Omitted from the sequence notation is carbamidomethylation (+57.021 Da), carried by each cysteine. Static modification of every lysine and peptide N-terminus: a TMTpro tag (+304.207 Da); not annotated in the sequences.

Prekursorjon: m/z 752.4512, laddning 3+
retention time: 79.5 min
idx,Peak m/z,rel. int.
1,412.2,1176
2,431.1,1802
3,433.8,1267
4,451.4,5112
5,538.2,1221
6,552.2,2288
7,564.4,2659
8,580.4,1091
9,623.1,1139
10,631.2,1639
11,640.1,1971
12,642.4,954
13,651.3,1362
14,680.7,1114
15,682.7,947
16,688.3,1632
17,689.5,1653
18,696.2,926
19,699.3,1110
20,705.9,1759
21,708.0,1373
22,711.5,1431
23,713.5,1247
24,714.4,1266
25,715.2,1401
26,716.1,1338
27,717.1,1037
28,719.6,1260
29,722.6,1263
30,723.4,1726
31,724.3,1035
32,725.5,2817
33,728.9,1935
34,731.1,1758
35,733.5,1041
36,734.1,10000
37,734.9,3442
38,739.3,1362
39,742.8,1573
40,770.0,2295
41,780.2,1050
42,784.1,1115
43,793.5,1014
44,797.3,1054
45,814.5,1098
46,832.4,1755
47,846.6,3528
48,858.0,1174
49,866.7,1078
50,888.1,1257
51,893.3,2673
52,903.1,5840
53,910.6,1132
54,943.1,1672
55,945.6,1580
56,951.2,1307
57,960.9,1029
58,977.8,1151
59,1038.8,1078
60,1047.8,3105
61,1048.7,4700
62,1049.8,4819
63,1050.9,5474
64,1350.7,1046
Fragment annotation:
* 451.4 = y1 +K
* 564.4 = y2 +L
* 977.8 = y5 +VQW
* 866.7 = b2 +EK
* 433.8 = b2++
* 640.1 = b5++ +PWE
* 689.5 = b6++ +V
* 846.6 = b8++ +QW
* 903.1 = b9++ +L
* 733.5 = y3-NH3
* 945.6 = b3-H2O
Call: EKPWEVQWLK [95%]
PTMs: only the fixed ones
Matched intensity: 22%
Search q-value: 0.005
From protein: Aryl-hydrocarbon-interacting protein-like 1 (AIPL1, Q9NZN9)
Protein positions: 215-224
Measured neutral mass: 2254.332 Da
Stretches of unproven order: E1-K2, P3-E5, Q7-W8

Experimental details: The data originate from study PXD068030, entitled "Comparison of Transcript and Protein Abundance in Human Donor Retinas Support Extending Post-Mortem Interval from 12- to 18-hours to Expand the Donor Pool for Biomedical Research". Sample: Homo sapiens. Recorded for this sample: material: retina (macular punch inferior to fovea); mixed in multiplex: post-mortem interval 12 h and 18 h, 7 donors; fraction: high pH fraction 90% acetonitrile. The digesting enzyme was trypsin. How were the spectra acquired? On Orbitrap Eclipse, using CID. Fragment m/z values are accurate only to about 0.5.